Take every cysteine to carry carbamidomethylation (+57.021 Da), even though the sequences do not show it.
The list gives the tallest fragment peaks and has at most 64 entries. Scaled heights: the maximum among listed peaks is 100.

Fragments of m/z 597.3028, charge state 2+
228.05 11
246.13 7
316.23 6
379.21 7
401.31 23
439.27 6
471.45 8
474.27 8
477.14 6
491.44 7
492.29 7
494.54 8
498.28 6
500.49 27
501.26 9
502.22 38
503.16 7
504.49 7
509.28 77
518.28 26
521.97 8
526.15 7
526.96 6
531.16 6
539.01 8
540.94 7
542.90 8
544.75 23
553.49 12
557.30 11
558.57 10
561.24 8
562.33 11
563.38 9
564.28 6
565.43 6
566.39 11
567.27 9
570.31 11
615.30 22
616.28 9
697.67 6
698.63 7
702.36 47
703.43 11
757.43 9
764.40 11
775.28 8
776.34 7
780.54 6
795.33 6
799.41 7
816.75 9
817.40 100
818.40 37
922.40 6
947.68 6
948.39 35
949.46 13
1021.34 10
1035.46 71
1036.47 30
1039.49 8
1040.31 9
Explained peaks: 401.31 -> y3 +FVK[Label:13C(6)15N(2)] | 502.22 -> y4 +T | 615.30 -> y5 +L | 702.36 -> y6 +S | 817.40 -> y7 +D | 948.39 -> y8 +M | 1035.46 -> y9 +S | 518.28 -> y9²⁺ | 246.13 -> b3 +SAS | 1039.49 -> b10 | 799.41 -> y7-H2O | 509.28 -> y9-H2O²⁺ | 544.75 -> y10-H2O²⁺ | 228.05 -> b3-H2O | 561.24 -> b6-H2O | 775.28 -> b8-H2O | 922.40 -> b9-H2O | 1021.34 -> b10-H2O | 503.16 -> y4 M+1 | 616.28 -> y5 M+1 | 703.43 -> y6 M+1 | 818.40 -> y7 M+1 | 949.46 -> y8 M+1 | 1036.47 -> y9 M+1
Leading candidate: SASMDSLTFVK[Label:13C(6)15N(2)]
Certainty: 99%
Formula: C45[13C]6H84N10[15N]2O18S
Calculated monoisotopic mass: 1192.5889 Da
Matched intensity: 65%
Protein match: Carnitine O-acetyltransferase (CRAT, P43155)
Protein positions: 470-480
Order not shown by the fragments: S1-A2, F9-V10

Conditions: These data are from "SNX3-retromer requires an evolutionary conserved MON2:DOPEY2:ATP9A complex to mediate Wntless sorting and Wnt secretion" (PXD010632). The sample material stems from Homo sapiens. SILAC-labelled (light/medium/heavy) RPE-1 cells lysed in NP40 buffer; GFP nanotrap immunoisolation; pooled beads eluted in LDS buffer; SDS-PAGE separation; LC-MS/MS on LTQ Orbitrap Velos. The sample: strain: RPE-1; material: cell lysate; extract: GFP nanotrap immunoprecipitation; silac channels: GFP (light), GFP-SNX3 (medium), GFP-SNX12 (heavy). Cleaved with trypsin. Mass spectrometer: LTQ Orbitrap Velos. Fragmentation method: CID. Fragment tolerance: 0.5 m/z.